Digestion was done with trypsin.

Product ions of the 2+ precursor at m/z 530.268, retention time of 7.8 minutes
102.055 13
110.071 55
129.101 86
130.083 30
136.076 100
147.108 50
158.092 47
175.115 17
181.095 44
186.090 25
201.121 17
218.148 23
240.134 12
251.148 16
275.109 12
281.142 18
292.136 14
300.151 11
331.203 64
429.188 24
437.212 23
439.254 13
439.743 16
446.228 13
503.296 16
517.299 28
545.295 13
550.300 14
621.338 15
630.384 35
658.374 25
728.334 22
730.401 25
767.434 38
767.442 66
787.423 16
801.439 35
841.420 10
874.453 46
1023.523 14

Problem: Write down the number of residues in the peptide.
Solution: 10 residues in total.

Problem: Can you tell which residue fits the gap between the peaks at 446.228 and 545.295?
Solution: Difference 99.067, in line with valine (V) (residue mass 99.068).

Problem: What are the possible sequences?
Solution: NASELVDPSK
Match confidence: 0.99

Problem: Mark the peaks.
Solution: {"129.101": "y1-H2O+", "331.203": "y3+", "158.092": "a2+", "874.453": "y8+", "186.090": "b2+", "658.374": "y6+", "787.423": "y7+", "545.295": "y5+", "446.228": "y4+", "102.055": "immonium E"}

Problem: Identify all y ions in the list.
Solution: y3, y4, y5, y6, y7 and y8.

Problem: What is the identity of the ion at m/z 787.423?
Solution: m/z 787.423 is identified as y7+, representing the last 7 residues (ELVDPSK), charge 1+.

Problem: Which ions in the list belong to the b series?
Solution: b2.